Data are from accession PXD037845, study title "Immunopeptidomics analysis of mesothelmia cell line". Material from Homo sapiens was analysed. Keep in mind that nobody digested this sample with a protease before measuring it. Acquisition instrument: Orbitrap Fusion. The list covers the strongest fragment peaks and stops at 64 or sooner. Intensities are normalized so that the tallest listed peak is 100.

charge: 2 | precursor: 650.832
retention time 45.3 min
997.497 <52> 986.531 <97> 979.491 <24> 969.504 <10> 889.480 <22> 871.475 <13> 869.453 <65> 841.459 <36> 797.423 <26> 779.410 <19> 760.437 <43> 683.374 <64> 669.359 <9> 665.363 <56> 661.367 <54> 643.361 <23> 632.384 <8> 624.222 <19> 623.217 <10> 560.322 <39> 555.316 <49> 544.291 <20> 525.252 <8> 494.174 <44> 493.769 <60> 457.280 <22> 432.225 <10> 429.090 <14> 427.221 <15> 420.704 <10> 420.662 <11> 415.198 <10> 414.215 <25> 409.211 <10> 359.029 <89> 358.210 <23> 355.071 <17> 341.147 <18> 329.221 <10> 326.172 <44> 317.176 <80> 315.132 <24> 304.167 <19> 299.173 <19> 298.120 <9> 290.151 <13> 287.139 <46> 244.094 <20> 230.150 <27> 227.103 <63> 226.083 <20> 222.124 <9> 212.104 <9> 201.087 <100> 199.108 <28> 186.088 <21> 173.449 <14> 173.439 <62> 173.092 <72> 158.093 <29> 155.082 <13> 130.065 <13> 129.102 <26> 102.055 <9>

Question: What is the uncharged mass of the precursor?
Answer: A neutral mass of 1299.649 Da follows from (m/z − 1.00728) × 2.

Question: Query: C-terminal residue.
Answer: Valine (V)

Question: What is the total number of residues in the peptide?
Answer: Residue count: 11.

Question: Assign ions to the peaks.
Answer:
304.167 y2 +WV
432.225 y3 +Q
560.322 y4 +K
661.367 y5 +T
760.437 y6 +V
889.480 y7 +E
986.531 y8 +P
493.769 y8(2+)
201.087 b2 +AE
315.132 b3 +N
997.497 b9
414.215 y3-18
415.198 y3-17
643.361 y5-18
871.475 y7-18
969.504 y8-17
979.491 b9-18
173.092 a2
287.139 a3
199.108 PE-28 internal
212.104 NP internal
226.083 EN-18 internal
227.103 PE internal
230.150 TK internal
244.094 EN internal
326.172 PEV internal
329.221 VTK internal
341.147 ENP internal
358.210 TKQ internal
427.221 PEVT internal
457.280 VTKQ internal
544.291 TKQW internal
555.316 PEVTK internal
683.374 PEVTKQ internal
102.055 imm E

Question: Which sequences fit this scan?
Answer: AENPEVTKQWV - high, 99%

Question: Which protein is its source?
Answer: 1-phosphatidylinositol 4,5-bisphosphate phosphodiesterase beta-4 (PLCB4, Q15147), residues 116 to 126.